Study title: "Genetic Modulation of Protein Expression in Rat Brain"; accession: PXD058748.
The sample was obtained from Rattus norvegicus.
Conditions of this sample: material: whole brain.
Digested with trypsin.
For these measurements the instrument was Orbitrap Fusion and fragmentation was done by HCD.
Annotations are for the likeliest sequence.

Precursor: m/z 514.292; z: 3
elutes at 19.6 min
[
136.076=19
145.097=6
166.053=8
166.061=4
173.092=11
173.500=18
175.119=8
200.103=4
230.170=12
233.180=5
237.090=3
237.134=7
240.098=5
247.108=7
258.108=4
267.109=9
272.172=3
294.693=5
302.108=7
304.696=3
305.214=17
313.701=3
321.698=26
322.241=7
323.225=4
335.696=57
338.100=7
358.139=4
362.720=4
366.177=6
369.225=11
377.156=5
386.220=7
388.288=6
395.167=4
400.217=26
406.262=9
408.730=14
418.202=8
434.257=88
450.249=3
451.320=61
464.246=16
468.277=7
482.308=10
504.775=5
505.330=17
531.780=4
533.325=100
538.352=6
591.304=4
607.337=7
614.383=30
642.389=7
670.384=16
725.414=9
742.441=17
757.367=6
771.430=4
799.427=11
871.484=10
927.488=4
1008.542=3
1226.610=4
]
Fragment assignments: 451.320: y1+, 614.383: y2+, 742.441: y3+, 871.484: y4+, 1008.542: y5+, 504.775: y5++, 434.257: b1+, 533.325: b2+, 670.384: b3+, 335.696: b3++, 799.427: b4+, 400.217: b4++, 927.488: b5+, 464.246: b5++, 725.414: y3-NH3+, 406.262: a1+, 505.330: a2+, 642.389: a3+, 771.430: a4+, 237.134: internal VH, 240.098: internal EQ-H2O, 258.108: internal EQ, 267.109: internal HE, 366.177: internal VHE, 377.156: internal HEQ-H2O, 395.167: internal HEQ, 136.076: Y immonium, 305.214: cleaved tag
Interpretation: (+304.21)-EVHEQYK(+304.21), probability 99%
Calculated monoisotopic mass: 1539.8542 Da; Share of listed intensity explained: 69%; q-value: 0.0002; From protein: Ro60, Y RNA binding protein (Ro60, A0ABK0LK12); Position in protein: 229-235; Neutral mass: 1539.854 Da; Residues whose order the peaks leave open: none